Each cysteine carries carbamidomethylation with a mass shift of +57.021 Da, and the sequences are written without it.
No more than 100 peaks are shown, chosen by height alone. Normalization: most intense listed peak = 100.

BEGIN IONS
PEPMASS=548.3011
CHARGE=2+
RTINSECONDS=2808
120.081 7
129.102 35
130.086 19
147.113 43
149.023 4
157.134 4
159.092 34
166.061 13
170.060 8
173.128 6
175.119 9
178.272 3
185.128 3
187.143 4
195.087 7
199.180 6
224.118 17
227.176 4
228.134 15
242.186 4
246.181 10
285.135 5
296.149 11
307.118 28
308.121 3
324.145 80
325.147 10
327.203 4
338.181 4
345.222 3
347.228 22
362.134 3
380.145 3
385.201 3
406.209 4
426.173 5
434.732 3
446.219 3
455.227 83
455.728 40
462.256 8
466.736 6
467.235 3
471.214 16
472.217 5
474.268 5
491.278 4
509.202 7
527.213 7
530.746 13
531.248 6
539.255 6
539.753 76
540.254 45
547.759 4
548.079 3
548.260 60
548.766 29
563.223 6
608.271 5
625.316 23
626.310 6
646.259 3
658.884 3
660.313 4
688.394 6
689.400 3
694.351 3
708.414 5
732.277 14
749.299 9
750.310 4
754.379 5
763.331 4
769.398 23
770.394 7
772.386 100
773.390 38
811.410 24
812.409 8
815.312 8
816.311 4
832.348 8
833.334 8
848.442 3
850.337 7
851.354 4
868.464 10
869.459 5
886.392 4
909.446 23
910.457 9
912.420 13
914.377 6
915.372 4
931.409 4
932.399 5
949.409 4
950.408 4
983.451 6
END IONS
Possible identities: none found
Precursor neutral mass: 1094.588 Da

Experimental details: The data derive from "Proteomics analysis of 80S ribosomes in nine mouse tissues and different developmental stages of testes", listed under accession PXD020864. Taxonomy: Mus musculus. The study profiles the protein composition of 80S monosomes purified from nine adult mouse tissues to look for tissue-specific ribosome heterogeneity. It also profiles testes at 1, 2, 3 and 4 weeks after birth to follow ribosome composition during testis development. Sample details: material: liver; time: adult; extract: 80S ribosome (monosome) proteins. Digestion of the proteins employed trypsin. Instrument: Orbitrap Fusion Lumos (fragmentation by HCD).